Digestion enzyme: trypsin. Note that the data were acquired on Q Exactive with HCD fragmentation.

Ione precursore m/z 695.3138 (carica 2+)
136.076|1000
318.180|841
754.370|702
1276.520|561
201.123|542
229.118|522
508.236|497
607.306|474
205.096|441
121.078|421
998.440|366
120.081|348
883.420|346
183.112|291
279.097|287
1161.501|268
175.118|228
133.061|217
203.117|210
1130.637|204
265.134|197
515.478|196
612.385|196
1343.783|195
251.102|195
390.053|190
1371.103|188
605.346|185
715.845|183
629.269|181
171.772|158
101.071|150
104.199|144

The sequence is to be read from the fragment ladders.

A neutral mass of 1388.613 Da follows from the precursor at m/z 695.3138 with charge 2+.

Series: y; read from: C-terminus; start: water plus a proton (19.018):
y1 175.118: +156.100 = R
y 508.236: +333.118 = maybe M(+15.99) + W; order not shown
y 607.306: +99.070 = V
y 754.370: +147.064 = F
y 883.420: +129.050 = E
y 998.440: +115.020 = D
y 1161.501: +163.061 = Y
y 1276.520: +115.019 = D
What is left from the last y ion to MH+: 113.10 = L/I

Putting the steps together: LDYDEFV[333.118]R. This is not a full sequence. Each L may be isoleucine.

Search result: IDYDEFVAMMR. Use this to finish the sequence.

The gap of 333.118 is AMM, calculated 333.118.
Total: 1388.610 Da calculated, 1388.613 Da from the precursor.

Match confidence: confident
Fragment annotation: {"y(1)": 175.118, "y(4)": 508.236, "y(5)": 607.306, "y(6)": 754.370, "y(7)": 883.420, "y(8)": 998.440, "y(9)": 1161.501, "y(10)": 1276.520, "b(2)": 229.118, "a(2)": 201.123, "internal-DY-CO": 251.102, "internal-DY": 279.097, "internal-FVA": 318.180, "immonium F": 120.081, "immonium Y": 136.076}